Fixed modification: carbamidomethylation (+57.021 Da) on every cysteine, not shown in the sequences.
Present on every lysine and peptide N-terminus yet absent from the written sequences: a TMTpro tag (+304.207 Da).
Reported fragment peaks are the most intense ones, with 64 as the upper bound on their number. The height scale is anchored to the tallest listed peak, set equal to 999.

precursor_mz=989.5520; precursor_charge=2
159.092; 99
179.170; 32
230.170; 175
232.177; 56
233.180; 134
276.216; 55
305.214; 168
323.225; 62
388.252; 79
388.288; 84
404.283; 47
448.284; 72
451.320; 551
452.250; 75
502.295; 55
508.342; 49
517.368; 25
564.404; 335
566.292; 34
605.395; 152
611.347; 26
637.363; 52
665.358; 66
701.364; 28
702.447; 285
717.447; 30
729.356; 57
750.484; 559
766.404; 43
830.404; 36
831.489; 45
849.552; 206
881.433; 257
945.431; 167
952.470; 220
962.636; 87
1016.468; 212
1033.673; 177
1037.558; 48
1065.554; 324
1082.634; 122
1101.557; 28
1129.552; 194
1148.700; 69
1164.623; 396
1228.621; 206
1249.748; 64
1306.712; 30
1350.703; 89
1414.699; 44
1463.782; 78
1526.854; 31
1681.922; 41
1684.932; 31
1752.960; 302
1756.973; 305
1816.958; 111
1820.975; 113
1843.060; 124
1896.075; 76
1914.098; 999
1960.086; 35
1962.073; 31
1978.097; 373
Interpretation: M(+15.99)NYTDALVWLK (prob. 0.99)
PTMs: oxidation on M1
Theoretical neutral mass: 1977.0891 Da
Precursor mass error: +0.2 ppm
Intensity explained: 58%
Backbone bonds with an ion: 10 of 10
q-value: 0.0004
Source protein: Asparagine--tRNA ligase, cytoplasmic (NARS, A0A9F5MVM7)
Location: 435-445
Precursor neutral mass: 1977.089 Da
Peak assignments:
159.092: W immonium
305.214: cleaved tag
451.320: y(1)
452.250: b(1)
502.295: b(2)-CH4SO
564.404: y(2)
566.292: b(2)
665.358: b(3)-CH4SO
701.364: a(3)
729.356: b(3)
750.484: y(3)
766.404: b(4)-CH4SO
830.404: b(4)
849.552: y(4)
881.433: b(5)-CH4SO
945.431: b(5)
952.470: b(6)-CH4SO
962.636: y(5)
1016.468: b(6)
1033.673: y(6)
1065.554: b(7)-CH4SO
1101.557: a(7)
1129.552: b(7)
1148.700: y(7)
1164.623: b(8)-CH4SO
1228.621: b(8)
1249.748: y(8)
1350.703: b(9)-CH4SO
1414.699: b(9)
1463.782: b(10)-CH4SO
1526.854: y(10)
1978.097: precursor

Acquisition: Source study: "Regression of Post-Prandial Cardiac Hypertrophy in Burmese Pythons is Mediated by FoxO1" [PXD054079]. The sample was taken from Python bivittatus. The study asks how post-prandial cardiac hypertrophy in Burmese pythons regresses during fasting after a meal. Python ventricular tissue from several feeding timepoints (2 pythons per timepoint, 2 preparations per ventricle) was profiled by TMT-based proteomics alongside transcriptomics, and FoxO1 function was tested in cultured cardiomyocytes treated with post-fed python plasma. The sample: material: heart ventricle tissue; mixed: pooled feeding timepoints (TMT multiplex). Proteins were digested with trypsin. For these measurements the instrument was Q Exactive HF-X. Fragment m/z values are singly charged equivalents where a charge could be assigned, and as recorded otherwise.